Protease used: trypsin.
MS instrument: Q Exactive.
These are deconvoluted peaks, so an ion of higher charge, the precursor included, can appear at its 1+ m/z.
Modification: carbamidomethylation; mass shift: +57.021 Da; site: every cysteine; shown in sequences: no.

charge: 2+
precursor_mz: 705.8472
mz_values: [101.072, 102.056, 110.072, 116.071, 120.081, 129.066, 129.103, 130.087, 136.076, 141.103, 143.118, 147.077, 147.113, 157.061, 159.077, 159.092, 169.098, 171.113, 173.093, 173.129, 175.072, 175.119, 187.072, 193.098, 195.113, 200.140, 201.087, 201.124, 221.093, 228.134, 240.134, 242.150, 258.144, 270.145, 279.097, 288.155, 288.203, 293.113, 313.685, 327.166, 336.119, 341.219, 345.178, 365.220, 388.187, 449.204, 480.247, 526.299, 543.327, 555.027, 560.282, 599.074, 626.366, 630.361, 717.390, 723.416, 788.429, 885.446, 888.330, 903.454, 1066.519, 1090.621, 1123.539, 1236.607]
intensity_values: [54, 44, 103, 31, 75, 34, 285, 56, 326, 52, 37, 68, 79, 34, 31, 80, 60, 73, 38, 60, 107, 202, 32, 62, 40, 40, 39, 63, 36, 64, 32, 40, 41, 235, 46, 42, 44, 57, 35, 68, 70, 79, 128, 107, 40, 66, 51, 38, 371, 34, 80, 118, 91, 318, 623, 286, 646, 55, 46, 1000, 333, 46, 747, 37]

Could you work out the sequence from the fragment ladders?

Precursor m/z 705.8472, charge 2+, neutral mass 1409.680 Da.

Stepping through the y ions from the C-terminus, beginning from water plus a proton (19.018):
y1 175.119: +156.101 = R
y2 288.203: +113.084 = L/I
y 543.327: +255.124 = an open gap
y 630.361: +87.034 = S
y 717.390: +87.029 = S
y 788.429: +71.039 = A
y 903.454: +115.025 = D
y 1066.519: +163.065 = Y
y 1123.539: +57.020 = G
MH+ minus the last y ion: 287.15 = a gap, perhaps M + R

Stepping through the b ions from the N-terminus, beginning from a proton (1.007):
b2 175.072: +174.065 = tentatively S + S
b3 288.155: +113.083 = L/I
b4 345.178: +57.023 = G

Partial sequence: (174.065 Da)LGYDASS(255.124 Da)LR. Each L may be isoleucine.

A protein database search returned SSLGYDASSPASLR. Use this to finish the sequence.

SS weighs 174.064, for the gap of 174.065.
PAS weighs 255.122, for the gap of 255.124.
The whole peptide comes to 1409.679 Da, against 1409.680 measured.

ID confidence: confident
Identified fragments: 903.454 y9 | 1123.539 y11 | 788.429 y8 | 717.390 y7 | 543.327 y5 | 1066.519 y10 | 136.076 Imm-Y | 630.361 y6 | 270.145 b3-H2O | 175.119 y1 | 345.178 b4 | 175.072 b2 | 171.113 int. LG | 336.119 int. GYD | 147.077 a2 | 327.166 b4-H2O | 449.204 int. LGYD | 201.124 int. SL | 193.098 int. GY-CO | 173.129 int. SL-CO | 169.098 int. PA | 885.446 y9-H2O | 141.103 int. PA-CO | 279.097 int. YD | 288.203 y2 | 288.155 b3 | 258.144 int. SLG | 526.299 y5-NH3 | 143.118 int. LG-CO | 221.093 int. GY | 157.061 b2-H2O | 187.072 int. DA | 240.134 int. SLG-H2O | 159.077 int. AS